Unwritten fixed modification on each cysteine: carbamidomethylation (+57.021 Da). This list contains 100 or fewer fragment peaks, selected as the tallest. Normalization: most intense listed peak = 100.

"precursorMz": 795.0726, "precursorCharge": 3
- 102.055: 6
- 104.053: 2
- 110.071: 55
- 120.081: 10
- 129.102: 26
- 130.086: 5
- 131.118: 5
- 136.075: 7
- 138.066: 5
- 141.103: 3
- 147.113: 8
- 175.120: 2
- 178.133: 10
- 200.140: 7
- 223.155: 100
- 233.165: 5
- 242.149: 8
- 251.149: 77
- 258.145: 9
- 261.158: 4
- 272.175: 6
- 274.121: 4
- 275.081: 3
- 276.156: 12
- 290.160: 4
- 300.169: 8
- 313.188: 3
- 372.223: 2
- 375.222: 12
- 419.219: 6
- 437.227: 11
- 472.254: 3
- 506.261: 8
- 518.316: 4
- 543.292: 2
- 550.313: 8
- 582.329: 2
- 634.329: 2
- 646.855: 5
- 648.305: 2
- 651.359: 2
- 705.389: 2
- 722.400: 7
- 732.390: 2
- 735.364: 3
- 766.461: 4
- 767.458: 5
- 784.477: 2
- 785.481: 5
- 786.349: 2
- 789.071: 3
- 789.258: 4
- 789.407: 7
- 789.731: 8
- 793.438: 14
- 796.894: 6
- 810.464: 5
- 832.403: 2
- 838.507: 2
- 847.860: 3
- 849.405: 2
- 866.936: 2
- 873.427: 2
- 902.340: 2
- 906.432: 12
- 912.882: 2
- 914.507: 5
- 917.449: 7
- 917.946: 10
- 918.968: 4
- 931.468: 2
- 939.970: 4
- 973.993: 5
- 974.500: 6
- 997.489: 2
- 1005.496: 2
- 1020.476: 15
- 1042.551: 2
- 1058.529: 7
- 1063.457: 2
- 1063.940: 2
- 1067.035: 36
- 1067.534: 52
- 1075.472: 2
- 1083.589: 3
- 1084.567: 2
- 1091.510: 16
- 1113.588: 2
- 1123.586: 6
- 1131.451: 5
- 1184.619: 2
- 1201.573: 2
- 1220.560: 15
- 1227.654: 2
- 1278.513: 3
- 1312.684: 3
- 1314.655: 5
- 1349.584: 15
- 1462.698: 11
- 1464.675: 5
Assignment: HIWITAAKLEEANGNTQMVEK, 0.99
Mods: none | Formula: C104H167N29O33S | Error: -1.8 ppm | Matched intensity: 76% | Backbone bonds with an ion: 20 of 20 | Source protein: Pre-mRNA-processing factor 6 (PRPF6, O94906) | Protein positions: 465-485 | Species: Homo sapiens | Observed mass: 2382.196 Da | Residues the ladder does not order: none
Ions assigned:
immonium E	102.055
immonium M	104.053
immonium H	110.071
y1-H2O	129.102
y1-NH3	130.086
y1	147.113
int. AK	200.140
a2	223.155
b2	251.149
y2-H2O	258.145
int. IW-CO	272.175
y2	276.156
int. IW	300.169
int. TAAK	372.223
y3	375.222
b3-H2O	419.219
b3	437.227
int. WITA	472.254
y4	506.261
b4	550.313
b10²⁺	582.329
y5	634.329
b11²⁺	646.855
b5	651.359
b6	722.400
y6	735.364
precursor-H2O³⁺	789.071
precursor-NH3³⁺	789.407
b7	793.438
y7-NH3	832.403
y7	849.405
y16²⁺	866.936
y8	906.432
y17²⁺	917.449
y17²⁺ M+1	917.946
y18²⁺	973.993
y18²⁺ M+1	974.500
y9	1020.476
y19-NH3²⁺	1058.529
y19²⁺	1067.035
y19²⁺ M+1	1067.534
y10	1091.510
y20²⁺	1123.586
y11	1220.560
y12	1349.584
y13	1462.698

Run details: The sample was obtained from Homo sapiens. Sample conditions: extract: whole proteome; method: triplex SILAC (light/medium/heavy), basic reversed-phase fractionation, Q Exactive; silac mix: light lenalidomide 1 uM, medium lenalidomide 10 uM, heavy DMSO; fraction: 11. Protease: trypsin. Precursor fragmentation: HCD.